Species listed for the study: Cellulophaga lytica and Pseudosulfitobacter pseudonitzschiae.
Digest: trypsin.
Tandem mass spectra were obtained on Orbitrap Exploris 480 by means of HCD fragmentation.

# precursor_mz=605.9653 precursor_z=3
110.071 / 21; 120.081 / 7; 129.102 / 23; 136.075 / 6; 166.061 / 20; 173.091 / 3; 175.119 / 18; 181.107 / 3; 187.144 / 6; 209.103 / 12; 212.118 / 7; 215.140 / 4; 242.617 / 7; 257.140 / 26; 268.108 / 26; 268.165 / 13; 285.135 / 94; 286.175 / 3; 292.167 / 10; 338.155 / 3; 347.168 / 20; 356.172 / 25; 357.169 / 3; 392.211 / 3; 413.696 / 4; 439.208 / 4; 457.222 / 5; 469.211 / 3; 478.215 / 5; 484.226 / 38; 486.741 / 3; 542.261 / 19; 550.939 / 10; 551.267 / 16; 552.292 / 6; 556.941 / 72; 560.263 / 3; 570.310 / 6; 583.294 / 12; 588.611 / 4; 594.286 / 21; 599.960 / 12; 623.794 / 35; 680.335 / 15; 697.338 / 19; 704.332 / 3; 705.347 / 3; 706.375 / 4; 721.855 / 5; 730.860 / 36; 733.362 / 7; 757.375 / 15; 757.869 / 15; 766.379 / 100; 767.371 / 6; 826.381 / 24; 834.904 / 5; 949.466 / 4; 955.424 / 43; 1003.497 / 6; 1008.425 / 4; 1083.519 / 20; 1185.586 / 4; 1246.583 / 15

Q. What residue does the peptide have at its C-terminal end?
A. Residue: arginine (R).

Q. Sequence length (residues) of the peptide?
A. Peptide length = 15 residues.

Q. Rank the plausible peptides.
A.
* FHATIYKEENVHGDR | 99%

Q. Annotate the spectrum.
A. 766.379 y13^2, 285.135 b2, 556.941 y14^3, 955.424 y8, 484.226 y4, 730.860 y12^2, 623.794 y10^2, 257.140 a2, 356.172 b3, 826.381 y7, 110.071 imm(H), 1083.519 y9, 347.168 y3, 542.261 y9^2, 697.338 y6, 175.119 y1, 551.267 b9-H2O^2, 680.335 y11^2, 1246.583 y10, 757.869 y13-NH3^2, 757.375 y13-H2O^2, 268.165 internal ATI-H2O, 209.103 internal HA, 583.294 y5, 599.960 parent-H2O^3, 292.167 internal YK, 733.362 b6, 120.081 imm(F), 242.617 y4^2, 570.310 b5, 552.292 b5-H2O, 187.144 internal TI-CO, 136.075 imm(Y), 457.222 b4, 478.215 y8^2, 834.904 y14^2, 721.855 y12-H2O^2, 439.208 b4-H2O, 215.140 internal TI, 413.696 y7^2, 181.107 internal HA-CO, 173.091 internal AT, 286.175 internal ATI, 469.211 y8-H2O^2